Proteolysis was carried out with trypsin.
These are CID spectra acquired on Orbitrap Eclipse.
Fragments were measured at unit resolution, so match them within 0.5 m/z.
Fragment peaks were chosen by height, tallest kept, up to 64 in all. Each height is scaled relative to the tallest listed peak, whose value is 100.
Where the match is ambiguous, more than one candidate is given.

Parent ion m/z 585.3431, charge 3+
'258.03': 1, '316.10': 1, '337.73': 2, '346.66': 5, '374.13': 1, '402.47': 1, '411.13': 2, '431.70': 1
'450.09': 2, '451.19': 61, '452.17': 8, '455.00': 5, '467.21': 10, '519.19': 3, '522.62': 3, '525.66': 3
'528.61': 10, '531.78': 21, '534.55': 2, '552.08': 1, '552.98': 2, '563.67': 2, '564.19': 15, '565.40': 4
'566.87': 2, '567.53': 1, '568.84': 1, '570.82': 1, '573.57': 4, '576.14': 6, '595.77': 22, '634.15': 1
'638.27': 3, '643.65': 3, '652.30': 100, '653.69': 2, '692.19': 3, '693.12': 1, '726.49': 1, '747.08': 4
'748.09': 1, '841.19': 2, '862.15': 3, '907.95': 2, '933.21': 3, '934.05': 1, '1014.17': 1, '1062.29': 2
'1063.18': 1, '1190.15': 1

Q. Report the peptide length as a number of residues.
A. Peptide length = 10 residues.

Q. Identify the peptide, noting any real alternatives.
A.
  [+304.2071]-VETLDAEQIK[+304.2071] (confident)

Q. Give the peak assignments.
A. y3++ = 346.66, y1 = 451.19, y1 isotope = 452.17, b6++ = 467.21, b7-H2O++ = 522.62, b7++ = 531.78, y2 = 564.19, b8++ = 595.77, b9++ = 652.30, y3 = 692.19, y3 isotope = 693.12, b4 = 747.08, b4 isotope = 748.09, b5 = 862.15, b6 = 933.21, b6 isotope = 934.05

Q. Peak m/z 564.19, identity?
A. The ion at m/z 564.19 is y2, corresponding to the last 2 residues (IK), charge 1+.

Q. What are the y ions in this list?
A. y1, y2 and y3.